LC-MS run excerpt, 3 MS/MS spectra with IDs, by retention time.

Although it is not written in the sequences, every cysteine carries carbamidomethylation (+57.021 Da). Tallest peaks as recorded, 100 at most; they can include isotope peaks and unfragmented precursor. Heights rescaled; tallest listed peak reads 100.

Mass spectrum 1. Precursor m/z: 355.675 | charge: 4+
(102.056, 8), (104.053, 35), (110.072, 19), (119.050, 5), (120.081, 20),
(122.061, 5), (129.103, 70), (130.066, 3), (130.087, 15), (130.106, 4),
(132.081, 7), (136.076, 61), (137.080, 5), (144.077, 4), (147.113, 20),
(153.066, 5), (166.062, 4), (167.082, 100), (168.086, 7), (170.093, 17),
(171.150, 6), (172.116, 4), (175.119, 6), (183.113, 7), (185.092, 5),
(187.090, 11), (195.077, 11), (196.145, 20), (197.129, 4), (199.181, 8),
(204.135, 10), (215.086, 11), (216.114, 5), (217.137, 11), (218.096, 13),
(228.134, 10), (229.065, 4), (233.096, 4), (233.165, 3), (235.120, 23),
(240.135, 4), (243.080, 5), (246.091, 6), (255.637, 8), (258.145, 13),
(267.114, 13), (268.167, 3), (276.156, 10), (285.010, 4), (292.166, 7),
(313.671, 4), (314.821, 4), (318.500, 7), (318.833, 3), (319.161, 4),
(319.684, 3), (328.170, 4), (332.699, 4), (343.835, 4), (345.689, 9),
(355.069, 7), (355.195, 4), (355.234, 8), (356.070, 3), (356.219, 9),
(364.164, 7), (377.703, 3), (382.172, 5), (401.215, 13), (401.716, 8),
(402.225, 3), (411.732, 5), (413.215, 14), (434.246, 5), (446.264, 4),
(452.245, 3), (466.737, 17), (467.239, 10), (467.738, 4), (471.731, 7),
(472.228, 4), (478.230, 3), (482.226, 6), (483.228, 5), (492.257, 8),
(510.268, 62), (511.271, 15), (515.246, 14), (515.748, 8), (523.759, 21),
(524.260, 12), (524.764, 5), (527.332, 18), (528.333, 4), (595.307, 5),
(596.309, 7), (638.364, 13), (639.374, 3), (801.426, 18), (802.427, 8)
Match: EMINMYKPHEK [0.99]
Annotated peaks: a(1) 102.056, imm(M) 104.053, imm(H) 110.072, y(1)-H2O 129.103, y(1)-NH3 130.087, y(1)-H2O+i 130.106, imm(Y) 136.076, imm(Y)+i 137.080, y(1) 147.113, a(2) 233.096, b(2)-H2O 243.080, y(4)(2+) 255.637, y(2)-H2O 258.145, y(2) 276.156, y(5)(2+) 319.684, int. PHE 364.164, y(6)(2+) 401.215, y(6)(2+)+i 401.716, y(3) 413.215, y(7)(2+) 466.737, y(7)(2+)+i 467.239, y(7)(2+)+2i 467.738, y(4)-H2O 492.257, y(4) 510.268, y(4)+i 511.271, y(8)-NH3(2+) 515.246, y(8)-NH3(2+)+i 515.748, y(8)(2+) 523.759, y(8)(2+)+i 524.260, y(8)(2+)+2i 524.764, y(5) 638.364, y(6) 801.426, y(6)+i 802.427

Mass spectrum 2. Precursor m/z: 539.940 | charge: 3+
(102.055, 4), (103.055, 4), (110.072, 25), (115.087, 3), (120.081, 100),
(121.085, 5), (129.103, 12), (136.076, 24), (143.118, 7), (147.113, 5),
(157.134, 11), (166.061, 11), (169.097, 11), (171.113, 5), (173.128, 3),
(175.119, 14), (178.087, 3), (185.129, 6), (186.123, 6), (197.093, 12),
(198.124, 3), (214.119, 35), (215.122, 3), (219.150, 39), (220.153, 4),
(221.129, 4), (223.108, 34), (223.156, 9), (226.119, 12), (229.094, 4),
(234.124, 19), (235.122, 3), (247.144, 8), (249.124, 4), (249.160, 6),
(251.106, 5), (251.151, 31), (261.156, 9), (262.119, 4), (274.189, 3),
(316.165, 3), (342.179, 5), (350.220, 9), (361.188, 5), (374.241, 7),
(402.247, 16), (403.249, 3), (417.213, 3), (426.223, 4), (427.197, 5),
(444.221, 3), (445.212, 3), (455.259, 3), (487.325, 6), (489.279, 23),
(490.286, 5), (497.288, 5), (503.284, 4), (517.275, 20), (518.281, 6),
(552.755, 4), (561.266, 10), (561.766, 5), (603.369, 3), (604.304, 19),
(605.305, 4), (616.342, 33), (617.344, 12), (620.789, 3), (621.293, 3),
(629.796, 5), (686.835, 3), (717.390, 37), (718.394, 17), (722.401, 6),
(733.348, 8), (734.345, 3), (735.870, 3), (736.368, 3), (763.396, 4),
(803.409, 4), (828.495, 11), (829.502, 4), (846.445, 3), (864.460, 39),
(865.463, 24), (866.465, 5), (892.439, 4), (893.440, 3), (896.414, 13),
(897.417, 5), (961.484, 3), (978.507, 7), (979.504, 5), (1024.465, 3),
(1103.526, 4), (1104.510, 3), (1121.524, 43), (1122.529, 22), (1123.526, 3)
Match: FVLHPQYEDSNLR [0.99]
Annotated peaks: imm(E) 102.055, imm(H) 110.072, imm(F) 120.081, imm(F)+i 121.085, imm(Y) 136.076, y(1) 175.119, int. PQ-CO 198.124, a(2) 219.150, a(2)+i 220.153, int. LH-CO 223.156, int. PQ 226.119, int. HP 235.122, b(2) 247.144, int. LH 251.151, int. VLH 350.220, y(3) 402.247, y(3)+i 403.249, y(4) 489.279, y(4)+i 490.286, b(4) 497.288, y(9)-NH3(2+) 552.755, y(9)(2+) 561.266, y(9)(2+)+i 561.766, y(5) 604.304, y(5)+i 605.305, y(10)-H2O(2+) 620.789, y(10)-H2O(2+)+i 621.293, y(10)(2+) 629.796, b(6) 722.401, y(6) 733.348, y(6)+i 734.345, y(12)(2+) 735.870, y(12)(2+)+i 736.368, y(7) 896.414, y(7)+i 897.417, y(8) 1024.465, y(9) 1121.524, y(9)+i 1122.529, y(9)+2i 1123.526

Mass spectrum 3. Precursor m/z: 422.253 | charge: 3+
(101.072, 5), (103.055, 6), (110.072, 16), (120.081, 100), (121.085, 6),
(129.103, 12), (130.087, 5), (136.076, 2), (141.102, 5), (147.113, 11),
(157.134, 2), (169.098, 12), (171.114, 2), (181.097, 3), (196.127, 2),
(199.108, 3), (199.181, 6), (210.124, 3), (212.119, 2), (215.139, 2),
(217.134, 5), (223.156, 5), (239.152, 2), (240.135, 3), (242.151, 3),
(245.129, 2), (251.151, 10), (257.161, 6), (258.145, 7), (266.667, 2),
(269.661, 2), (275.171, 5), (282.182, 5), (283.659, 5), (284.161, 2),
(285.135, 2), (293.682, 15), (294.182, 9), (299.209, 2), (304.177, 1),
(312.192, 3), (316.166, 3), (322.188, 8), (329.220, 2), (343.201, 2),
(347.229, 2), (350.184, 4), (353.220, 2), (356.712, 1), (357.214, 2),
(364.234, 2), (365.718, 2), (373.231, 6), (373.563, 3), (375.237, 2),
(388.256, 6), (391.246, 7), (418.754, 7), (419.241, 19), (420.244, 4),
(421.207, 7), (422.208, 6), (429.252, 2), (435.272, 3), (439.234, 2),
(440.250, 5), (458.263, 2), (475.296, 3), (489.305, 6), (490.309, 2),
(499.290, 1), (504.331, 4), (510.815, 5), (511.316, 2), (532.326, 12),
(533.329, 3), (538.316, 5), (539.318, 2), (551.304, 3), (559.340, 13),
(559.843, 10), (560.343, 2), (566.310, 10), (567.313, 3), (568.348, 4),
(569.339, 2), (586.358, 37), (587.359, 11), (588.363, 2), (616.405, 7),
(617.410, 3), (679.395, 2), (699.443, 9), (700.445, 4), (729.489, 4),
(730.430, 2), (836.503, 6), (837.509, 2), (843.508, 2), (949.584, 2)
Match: FPALHLPTLQK [0.99]
Annotated peaks: imm(Q) 101.072, imm(H) 110.072, imm(F) 120.081, imm(F)+i 121.085, y(1)-H2O 129.103, y(1)-NH3 130.087, int. PA-CO 141.102, y(1) 147.113, int. PA 169.098, int. PT-CO 171.114, int. PT-H2O 181.097, int. PT 199.108, int. TL 215.139, a(2) 217.134, int. LH-CO 223.156, int. LQ 242.151, b(2) 245.129, int. LH 251.151, y(2)-H2O 257.161, y(2)-NH3 258.145, y(2) 275.171, int. PAL 282.182, b(5)(2+) 283.659, b(5)(2+)+i 284.161, y(5)(2+) 293.682, int. LPT-H2O 294.182, int. LPT 312.192, b(3) 316.166, int. ALH 322.188, int. TLQ 343.201, int. LHL 364.234, y(10)(3+) 373.231, y(10)(3+)+i 373.563, y(3) 388.256, y(7)(2+) 418.754, int. PALH 419.241, int. PALH+i 420.244, b(4) 429.252, int. ALHL 435.272, int. PTLQ 440.250, y(8)(2+) 475.296, y(4) 489.305, y(4)+i 490.309, y(9)(2+) 510.815, y(9)(2+)+i 511.316, int. PALHL 532.326, int. PALHL+i 533.329, a(5) 538.316, a(5)+i 539.318, b(10)-NH3(2+) 551.304, y(10)(2+) 559.340, y(10)(2+)+i 559.843, y(10)(2+)+2i 560.343, b(5) 566.310, b(5)+i 567.313, y(5)-H2O 568.348, y(5) 586.358, y(5)+i 587.359, y(5)+2i 588.363, b(6) 679.395, y(6) 699.443, y(6)+i 700.445, y(7) 836.503, y(7)+i 837.509, y(8) 949.584

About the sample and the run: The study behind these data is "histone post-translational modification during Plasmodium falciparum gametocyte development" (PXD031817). Taxon: Plasmodium falciparum 3D7. The study characterizes histone post-translational modifications in Plasmodium falciparum gametocytes across development. Histones were extracted from early (day 4, stage II), middle (day 8, stage III-IV) and late (day 12, stage V) gametocytes and analysed by mass spectrometry. Proteolysis: trypsin. Recorded on Q Exactive Plus.